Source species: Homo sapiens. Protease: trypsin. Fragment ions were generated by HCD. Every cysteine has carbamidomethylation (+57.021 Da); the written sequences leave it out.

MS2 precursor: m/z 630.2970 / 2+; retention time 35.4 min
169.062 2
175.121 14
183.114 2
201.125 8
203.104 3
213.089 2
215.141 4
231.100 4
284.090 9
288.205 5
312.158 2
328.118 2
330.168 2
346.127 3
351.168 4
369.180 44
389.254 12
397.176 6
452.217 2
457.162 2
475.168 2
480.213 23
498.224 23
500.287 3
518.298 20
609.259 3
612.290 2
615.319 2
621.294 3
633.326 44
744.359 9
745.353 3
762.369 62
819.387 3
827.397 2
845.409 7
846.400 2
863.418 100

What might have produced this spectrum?
[-17.0265]-QGDITEDETIR, confident, 99%

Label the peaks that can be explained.
169.062 -> b2, 175.121 -> y1, 203.104 -> int. TE-CO, 213.089 -> int. TE-H2O, 215.141 -> int. IT, 231.100 -> int. TE, 284.090 -> b3, 288.205 -> y2, 312.158 -> int. DIT-H2O, 328.118 -> int. TED-H2O, 330.168 -> int. DIT, 346.127 -> int. TED, 369.180 -> a4, 389.254 -> y3, 397.176 -> b4, 475.168 -> int. TEDE, 480.213 -> b5-H2O, 498.224 -> b5, 500.287 -> y4-H2O, 518.298 -> y4, 609.259 -> b6-H2O, 615.319 -> y5-H2O, 621.294 -> parent-H2O^2, 633.326 -> y5, 744.359 -> y6-H2O, 762.369 -> y6, 845.409 -> y7-H2O, 863.418 -> y7

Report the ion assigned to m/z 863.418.
Ion: y7. m/z: 863.418. Corresponds to the last 7 residues (TEDETIR), charge 1+.

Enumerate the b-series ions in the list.
b2, b3, b4 and b5.

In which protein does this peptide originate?
Vacuolar protein-sorting-associated protein 36 (VPS36, Q86VN1), residues 206 to 216.